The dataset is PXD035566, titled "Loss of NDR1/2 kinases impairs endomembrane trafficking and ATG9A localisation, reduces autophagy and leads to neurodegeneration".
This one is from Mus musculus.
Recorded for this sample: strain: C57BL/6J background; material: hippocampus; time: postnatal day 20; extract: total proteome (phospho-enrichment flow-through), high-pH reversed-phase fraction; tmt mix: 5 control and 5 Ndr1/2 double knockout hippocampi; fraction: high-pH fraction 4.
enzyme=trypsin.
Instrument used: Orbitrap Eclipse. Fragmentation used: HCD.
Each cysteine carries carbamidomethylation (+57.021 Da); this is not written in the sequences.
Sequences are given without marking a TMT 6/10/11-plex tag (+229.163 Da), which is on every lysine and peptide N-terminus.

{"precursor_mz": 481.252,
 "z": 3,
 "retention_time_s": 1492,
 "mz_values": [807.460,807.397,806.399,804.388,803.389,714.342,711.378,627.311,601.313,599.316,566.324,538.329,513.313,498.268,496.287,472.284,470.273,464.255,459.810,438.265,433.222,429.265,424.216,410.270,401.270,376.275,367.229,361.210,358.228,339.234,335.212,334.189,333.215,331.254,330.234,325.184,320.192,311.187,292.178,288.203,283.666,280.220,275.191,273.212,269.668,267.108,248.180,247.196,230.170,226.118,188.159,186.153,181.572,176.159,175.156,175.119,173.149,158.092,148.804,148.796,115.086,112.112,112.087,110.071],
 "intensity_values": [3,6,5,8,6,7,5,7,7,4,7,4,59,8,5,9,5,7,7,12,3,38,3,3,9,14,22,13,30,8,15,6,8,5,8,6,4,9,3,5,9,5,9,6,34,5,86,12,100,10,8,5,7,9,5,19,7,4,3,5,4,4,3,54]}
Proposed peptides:
1. QAHTM[+15.9949]DPQLR [almost certain]
Modified residues: oxidation on M5; Backbone bonds with an ion: 7 of 9; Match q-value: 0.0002; From protein: Fatty acid synthase (Fasn, P19096); Position in protein: 71-80; Taxon: Mus musculus; Observed mass: 1440.734 Da
Marked peaks: 110.071 immonium H, 112.087 immonium R-NH3, 158.092 y1-NH3, 175.119 y1, 230.170 tag ion, 283.666 b3(2+), 288.203 y2, 325.184 b4-H2O(2+), 330.234 a1, 334.189 b4(2+), 358.228 b1, 401.270 a2, 429.265 b2, 496.287 y4-NH3, 513.313 y4, 538.329 a3, 566.324 b3, 711.378 y6-CH4SO